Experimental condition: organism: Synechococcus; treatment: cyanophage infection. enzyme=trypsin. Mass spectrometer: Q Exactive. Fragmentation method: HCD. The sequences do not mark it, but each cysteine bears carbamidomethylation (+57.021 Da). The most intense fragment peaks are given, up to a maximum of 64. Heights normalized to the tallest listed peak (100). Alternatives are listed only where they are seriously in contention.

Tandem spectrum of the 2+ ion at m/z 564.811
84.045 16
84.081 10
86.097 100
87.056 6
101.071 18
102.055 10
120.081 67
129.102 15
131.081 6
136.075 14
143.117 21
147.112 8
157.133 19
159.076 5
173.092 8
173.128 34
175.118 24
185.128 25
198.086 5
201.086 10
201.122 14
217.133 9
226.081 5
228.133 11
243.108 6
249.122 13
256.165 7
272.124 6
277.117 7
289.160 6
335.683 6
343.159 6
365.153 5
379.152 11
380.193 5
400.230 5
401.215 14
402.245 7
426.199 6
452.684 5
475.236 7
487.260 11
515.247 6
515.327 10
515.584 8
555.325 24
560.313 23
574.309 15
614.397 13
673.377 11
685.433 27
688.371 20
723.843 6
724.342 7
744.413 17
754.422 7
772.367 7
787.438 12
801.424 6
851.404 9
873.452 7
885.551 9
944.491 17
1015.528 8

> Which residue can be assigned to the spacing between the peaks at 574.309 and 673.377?
gap=99.068; residue=valine (V); residue mass=99.068

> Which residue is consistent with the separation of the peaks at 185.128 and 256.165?
Measured gap 71.037 versus residue mass 71.037: a match to alanine (A).

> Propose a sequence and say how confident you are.
- IAAEAVVWNR (99%)

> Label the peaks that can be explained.
84.045 is imm E-H2O, 86.097 is imm L/I, 87.056 is imm N, 102.055 is imm E, 157.133 is a(2), 175.118 is y(1), 185.128 is b(2), 256.165 is b(3), 272.124 is internal AAE, 289.160 is y(2), 343.159 is internal AAEA, 475.236 is y(3), 574.309 is y(4), 673.377 is y(5), 744.413 is y(6), 873.452 is y(7), 944.491 is y(8), 1015.528 is y(9)

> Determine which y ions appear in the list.
y1, y2, y3, y4, y5, y6, y7, y8 and y9.